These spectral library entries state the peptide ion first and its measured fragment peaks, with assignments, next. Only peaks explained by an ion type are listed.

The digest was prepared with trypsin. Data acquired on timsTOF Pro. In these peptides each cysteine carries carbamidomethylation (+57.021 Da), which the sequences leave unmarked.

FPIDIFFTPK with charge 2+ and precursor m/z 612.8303
226.151: 11% = y2-H2O;
244.166: 9% = y2;
345.205: 43% = y3;
376.182: 19% = internal-DIF;
439.250: 32% = internal-PIDI;
445.238: 11% = a4;
473.233: 14% = b4;
481.765: 10% = y8-H2O^2;
523.250: 9% = internal-DIFF;
530.790: 6% = y9-NH3^2;
539.298: 43% = y9^2;
558.322: 43% = a5;
586.319: 9% = b5;
639.342: 63% = y5;
733.386: 26% = b6;
734.419: 6% = y6-H2O;
752.433: 34% = y6;
867.449: 100% = y7;
962.527: 30% = y8-H2O;
963.480: 6% = b8-H2O;
980.537: 94% = y8;
1077.588: 10% = y9
Estimated probability: 0.99

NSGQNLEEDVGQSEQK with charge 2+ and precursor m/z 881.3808
285.151: 10% = internal-VGQ;
387.162: 16% = b4;
404.214: 32% = y3;
491.240: 11% = y4;
501.199: 26% = b5;
596.268: 11% = b6-H2O;
597.260: 58% = b6-NH3;
614.283: 60% = b6;
658.306: 17% = y6-H2O;
676.312: 100% = y6;
726.305: 10% = b7-NH3;
775.387: 29% = y7;
872.375: 66% = b8;
890.414: 54% = y8;
1001.456: 21% = y9-H2O;
1019.474: 10% = y9;
1148.496: 49% = y10
Estimated probability: 0.90

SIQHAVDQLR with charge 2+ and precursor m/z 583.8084
329.180: 22% = b3;
416.258: 26% = y3;
419.723: 58% = y7^2;
423.195: 5% = internal-HAVD;
438.241: 17% = a4;
440.217: 4% = b8^2;
466.238: 13% = b4;
474.749: 7% = y8-H2O^2;
475.245: 37% = y8-NH3^2;
514.254: 5% = y4-NH3;
520.251: 7% = b5-NH3;
531.282: 7% = y4;
531.297: 6% = y9-H2O^2;
537.277: 7% = b5;
540.295: 6% = y9^2;
574.808: 7% = precursor-H2O^2;
575.298: 5% = precursor-NH3^2;
612.338: 6% = y5-H2O;
630.362: 4% = y5;
636.331: 7% = b6;
701.386: 100% = y6;
751.366: 9% = b7;
838.440: 75% = y7;
851.422: 6% = a8;
879.421: 15% = b8;
948.487: 4% = y8-H2O;
949.490: 7% = y8-NH3;
966.497: 29% = y8
Estimated probability: 0.99

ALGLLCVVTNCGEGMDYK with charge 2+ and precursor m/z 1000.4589
242.149: 9% = b3;
310.169: 17% = y2;
355.233: 72% = b4;
373.185: 13% = internal-LCV;
425.196: 40% = y3;
444.223: 15% = internal-GLLC;
468.315: 92% = b5;
600.349: 26% = a6;
613.260: 67% = y5;
628.349: 24% = b6;
727.411: 100% = b7;
742.314: 17% = y6;
766.827: 9% = y13^2;
798.486: 10% = a8;
826.476: 91% = b8;
908.390: 11% = y16^2;
959.347: 14% = y8;
964.936: 9% = y17^2;
991.951: 35% = precursor-NH3^2;
1041.548: 20% = b10;
1073.383: 35% = y9;
1174.439: 46% = y10;
1201.584: 10% = b11;
1273.504: 27% = y11
Estimated probability: 0.99

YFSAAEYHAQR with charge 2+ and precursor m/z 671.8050
283.143: 28% = a2;
303.173: 4% = y2;
306.143: 5% = internal-FSA;
311.138: 15% = b2;
370.174: 3% = a3;
374.210: 13% = y3;
398.168: 3% = b3;
402.195: 5% = y6^2;
507.738: 11% = y9-H2O^2;
511.270: 26% = y4;
516.745: 36% = y9^2;
581.274: 4% = y10-H2O^2;
590.267: 11% = y10^2;
663.297: 7% = precursor-NH3^2;
674.329: 36% = y5;
803.366: 49% = y6;
874.408: 56% = y7;
945.444: 34% = y8;
1015.459: 2% = y9-NH3;
1032.468: 100% = y9;
1179.546: 3% = y10
Estimated probability: 0.99

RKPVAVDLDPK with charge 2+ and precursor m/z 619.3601
226.152: 6% = y2-H2O;
244.163: 33% = y2;
268.174: 2% = b2-NH3;
359.184: 3% = y3;
367.228: 3% = internal-PVAV;
464.297: 2% = b4-NH3;
472.271: 9% = y4;
481.327: 3% = b4;
482.255: 2% = internal-PVAVD;
497.787: 11% = b9^2;
532.305: 3% = y10-H2O^2;
610.349: 4% = precursor-H2O^2;
610.845: 5% = precursor-NH3^2;
633.413: 2% = b6-H2O;
651.421: 2% = b6;
686.365: 2% = y6;
749.421: 9% = b7-NH3;
766.448: 40% = b7;
851.538: 2% = a8;
879.540: 5% = b8;
977.528: 6% = b9-NH3;
994.556: 100% = b9;
1081.624: 2% = y10
Estimated probability: 0.99